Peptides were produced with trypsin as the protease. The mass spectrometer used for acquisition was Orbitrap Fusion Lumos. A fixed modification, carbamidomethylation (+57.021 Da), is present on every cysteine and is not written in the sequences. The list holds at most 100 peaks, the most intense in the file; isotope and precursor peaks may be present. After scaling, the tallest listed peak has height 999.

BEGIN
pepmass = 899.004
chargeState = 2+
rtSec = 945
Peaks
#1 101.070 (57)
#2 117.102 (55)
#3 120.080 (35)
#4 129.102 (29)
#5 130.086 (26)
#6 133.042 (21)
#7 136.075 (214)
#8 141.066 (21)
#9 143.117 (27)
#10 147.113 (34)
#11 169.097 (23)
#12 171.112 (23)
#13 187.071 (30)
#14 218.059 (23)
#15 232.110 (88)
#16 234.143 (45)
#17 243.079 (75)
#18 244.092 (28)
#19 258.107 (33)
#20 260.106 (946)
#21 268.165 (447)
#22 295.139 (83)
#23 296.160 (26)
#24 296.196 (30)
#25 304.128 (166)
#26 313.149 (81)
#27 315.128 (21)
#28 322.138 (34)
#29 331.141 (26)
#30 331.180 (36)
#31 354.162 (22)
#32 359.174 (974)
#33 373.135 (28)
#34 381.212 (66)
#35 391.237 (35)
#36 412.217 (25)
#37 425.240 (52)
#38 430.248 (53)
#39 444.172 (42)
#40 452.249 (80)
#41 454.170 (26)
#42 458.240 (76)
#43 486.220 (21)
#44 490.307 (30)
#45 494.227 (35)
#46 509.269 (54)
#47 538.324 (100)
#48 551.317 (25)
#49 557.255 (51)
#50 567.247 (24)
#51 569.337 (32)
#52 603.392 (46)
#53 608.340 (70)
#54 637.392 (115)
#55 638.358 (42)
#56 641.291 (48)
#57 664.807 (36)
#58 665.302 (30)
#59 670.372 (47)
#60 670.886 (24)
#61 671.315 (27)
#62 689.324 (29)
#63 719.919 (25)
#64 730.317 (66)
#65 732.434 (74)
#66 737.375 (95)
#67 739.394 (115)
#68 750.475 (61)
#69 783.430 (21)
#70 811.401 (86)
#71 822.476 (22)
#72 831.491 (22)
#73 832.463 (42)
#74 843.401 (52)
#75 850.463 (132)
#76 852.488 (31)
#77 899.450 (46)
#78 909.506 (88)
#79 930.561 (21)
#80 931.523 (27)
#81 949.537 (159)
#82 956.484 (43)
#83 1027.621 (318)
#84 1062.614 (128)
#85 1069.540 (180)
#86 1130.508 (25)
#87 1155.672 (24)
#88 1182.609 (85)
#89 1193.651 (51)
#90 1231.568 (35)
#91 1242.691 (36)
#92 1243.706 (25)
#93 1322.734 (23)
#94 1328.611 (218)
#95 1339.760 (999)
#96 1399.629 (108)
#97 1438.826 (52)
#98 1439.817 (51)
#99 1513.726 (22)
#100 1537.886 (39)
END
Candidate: VCVVPSQPVVELVLMK - 0.99
PTMs: only the fixed ones
Chemical formula: C81H141N19O22S2
Theoretical neutral mass: 1795.9940 Da
Cleavages seen: 13 of 15
Stretches of unproven order: V1-C2, L14-M15
Peak labels: immonium Q at 101.070 | y1-H2O at 129.102 | y1-NH3 at 130.086 | immonium C(cam) at 133.042 | y1 at 147.113 | a2 at 232.110 | b2 at 260.106 | internal PSQ-H2O at 295.139 | internal VVP at 296.196 | internal PSQ at 313.149 | a3 at 331.180 | b3 at 359.174 | y3 at 391.237 | internal VPSQ at 412.217 | internal PVVE at 425.240 | a4 at 430.248 | b4 at 458.240 | y4 at 490.307 | internal PSQPV at 509.269 | internal PVVEL at 538.324 | y10-H2O++ at 569.337 | y5 at 603.392 | internal PSQPVV at 608.340 | internal PVVELV at 637.392 | y12++ at 670.372 | y13++ at 719.919 | y6 at 732.434 | y7 at 831.491 | y8 at 930.561 | y9 at 1027.621 | y10 at 1155.672 | y11 at 1242.691 | y12-NH3 at 1322.734 | y12 at 1339.760 | y13 at 1438.826 | y14 at 1537.886